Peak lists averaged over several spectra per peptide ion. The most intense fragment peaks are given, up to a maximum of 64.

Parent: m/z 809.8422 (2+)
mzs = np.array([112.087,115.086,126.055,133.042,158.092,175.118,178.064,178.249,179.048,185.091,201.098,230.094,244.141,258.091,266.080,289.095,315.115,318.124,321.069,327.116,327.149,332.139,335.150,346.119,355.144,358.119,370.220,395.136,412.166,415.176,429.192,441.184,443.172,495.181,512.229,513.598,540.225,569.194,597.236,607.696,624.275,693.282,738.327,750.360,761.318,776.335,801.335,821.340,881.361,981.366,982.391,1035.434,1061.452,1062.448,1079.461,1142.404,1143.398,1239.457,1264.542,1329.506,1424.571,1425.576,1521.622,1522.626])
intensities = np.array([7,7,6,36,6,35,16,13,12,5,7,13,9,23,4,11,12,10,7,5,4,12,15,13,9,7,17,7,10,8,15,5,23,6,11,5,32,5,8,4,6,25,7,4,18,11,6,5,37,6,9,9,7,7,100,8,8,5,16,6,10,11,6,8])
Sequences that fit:
  PPC[Carbamidomethyl]GQPTPC[Carbamidomethyl]STTC[Carbamidomethyl]R (almost certain, 99%)
PTMs: carbamidomethylation on C3, carbamidomethylation on C9 and carbamidomethylation on C13; Calculated monoisotopic mass: 1617.6698 Da; Share of listed intensity explained: 63%; Bond coverage: 9 of 13
Explained peaks:
m/z 112.087: immonium R-NH3
m/z 133.042: immonium C(cam)
m/z 158.092: y1-NH3
m/z 175.118: y1
m/z 230.094: PC[Carbamidomethyl]-CO internal
m/z 258.091: PC[Carbamidomethyl] internal
m/z 315.115: PC[Carbamidomethyl]G internal
m/z 318.124: y2-NH3
m/z 327.149: a3
m/z 335.150: y2
m/z 346.119: C[Carbamidomethyl]GQ internal
m/z 355.144: b3
m/z 412.166: b4
m/z 441.184: y7++
m/z 443.172: PC[Carbamidomethyl]GQ internal
m/z 512.229: a5
m/z 540.225: b5
m/z 624.275: y5
m/z 738.327: b7
m/z 761.318: y13++
m/z 801.335: p-NH3++
m/z 881.361: y7
m/z 1061.452: y9-H2O
m/z 1062.448: y9-H2O iso1
m/z 1079.461: y9
m/z 1264.542: y11
m/z 1424.571: y12
m/z 1425.576: y12 iso1
m/z 1521.622: y13
m/z 1522.626: y13 iso1

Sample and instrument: The sample material stems from Homo sapiens. Fragmentation = HCD.